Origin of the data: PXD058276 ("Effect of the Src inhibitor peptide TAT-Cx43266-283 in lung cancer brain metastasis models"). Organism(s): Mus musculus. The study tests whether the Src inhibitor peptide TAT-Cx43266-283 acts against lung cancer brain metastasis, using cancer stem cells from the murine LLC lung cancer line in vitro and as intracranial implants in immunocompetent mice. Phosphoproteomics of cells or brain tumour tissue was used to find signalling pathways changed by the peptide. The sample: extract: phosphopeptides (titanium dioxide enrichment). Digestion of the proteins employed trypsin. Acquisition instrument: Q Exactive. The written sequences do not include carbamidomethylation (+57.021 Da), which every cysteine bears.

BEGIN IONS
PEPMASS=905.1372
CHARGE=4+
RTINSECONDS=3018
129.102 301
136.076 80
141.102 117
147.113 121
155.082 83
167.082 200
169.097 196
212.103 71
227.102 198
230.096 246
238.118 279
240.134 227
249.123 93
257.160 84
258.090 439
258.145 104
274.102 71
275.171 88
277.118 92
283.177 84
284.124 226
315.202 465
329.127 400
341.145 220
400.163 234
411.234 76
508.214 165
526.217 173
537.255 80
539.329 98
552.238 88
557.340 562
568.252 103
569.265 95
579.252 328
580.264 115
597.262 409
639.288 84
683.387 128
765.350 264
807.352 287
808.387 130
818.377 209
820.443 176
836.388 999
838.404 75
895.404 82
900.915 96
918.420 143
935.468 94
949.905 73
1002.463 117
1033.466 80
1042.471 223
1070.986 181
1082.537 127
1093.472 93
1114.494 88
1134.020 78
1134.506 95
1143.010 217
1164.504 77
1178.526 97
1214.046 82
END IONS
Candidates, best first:
  GGPEGGAAPAAPCAAGSGPADTEMEEVFDHGS[+79.9663]PGKQK (0.99)
PTMs: phosphorylation on S32
Molecular formula: C147H226N43O58PS2
Precursor mass error: -1.1 ppm
Source protein: SWI/SNF-related matrix-associated actin-dependent regulator of chromatin subfamily A member 5 (Smarca5, Q91ZW3)
Residues: 34-70
Organism: Mus musculus
Fragment matches: 129.102 y1-H2O; 141.102 internal AP-CO; 147.113 y1; 155.082 internal GP; 169.097 internal AP; 212.103 b3; 227.102 internal PE; 230.096 internal PC-CO; 240.134 internal AAP; 257.160 y2-H2O; 258.090 internal PC; 258.145 y2-NH3; 275.171 y2; 283.177 internal PGK; 284.124 internal GPE; 329.127 internal APC; 341.145 b4; 400.163 internal FDH; 411.234 internal PGKQ; 508.214 b7-H2O; 557.340 y5; 568.252 internal PAAPCA; 569.265 a8; 579.252 b8-H2O; 597.262 b8; 683.387 y7-H3PO4; 765.350 b10; 818.377 b11-H2O; 820.443 y8-H3PO4; 836.388 b11; 900.915 y16-H3PO4(2+); 918.420 y8; 935.468 y9-H3PO4; 949.905 y16(2+); 1042.471 y19-H3PO4(2+); 1070.986 y20-H3PO4(2+); 1082.537 y10-H3PO4; 1093.472 b13; 1114.494 y21-H3PO4(2+); 1143.010 y22-H3PO4(2+); 1164.504 b14; 1178.526 y23-H3PO4(2+); 1214.046 y24-H3PO4(2+)